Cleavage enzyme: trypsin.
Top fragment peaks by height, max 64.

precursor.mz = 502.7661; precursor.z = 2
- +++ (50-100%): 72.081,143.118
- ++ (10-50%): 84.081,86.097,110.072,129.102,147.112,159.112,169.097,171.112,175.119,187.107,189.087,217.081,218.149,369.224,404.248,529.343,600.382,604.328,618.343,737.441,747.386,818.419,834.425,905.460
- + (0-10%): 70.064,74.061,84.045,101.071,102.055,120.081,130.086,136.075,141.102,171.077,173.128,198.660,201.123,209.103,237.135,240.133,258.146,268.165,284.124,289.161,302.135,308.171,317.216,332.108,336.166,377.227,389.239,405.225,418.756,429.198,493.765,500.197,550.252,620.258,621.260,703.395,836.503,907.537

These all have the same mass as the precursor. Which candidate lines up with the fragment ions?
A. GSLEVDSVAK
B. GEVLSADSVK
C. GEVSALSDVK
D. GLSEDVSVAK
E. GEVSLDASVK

D, which is GLSEDVSVAK.

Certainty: confident, 99%
Fragment matches: 147.112 = y1, 218.149 = y2, 317.216 = y3, 404.248 = y4, 618.343 = y6, 747.386 = y7, 834.425 = y8, 171.112 = b2, 258.146 = b3, 129.102 = y1-H2O, 130.086 = y1-NH3, 201.123 = y2-NH3, 240.133 = b3-H2O, 143.118 = a2, 493.765 = precursor-H2O²⁺, 159.112 = int. VS-CO, 169.097 = int. VS-H2O, 187.107 = int. VS, 189.087 = int. SE-CO, 217.081 = int. SE, 284.124 = int. DVS-H2O, 302.135 = int. DVS, 332.108 = int. SED, 72.081 = immonium V, 84.045 = immonium E-H2O, 84.081 = immonium K-NH3, 86.097 = immonium L/I, 102.055 = immonium E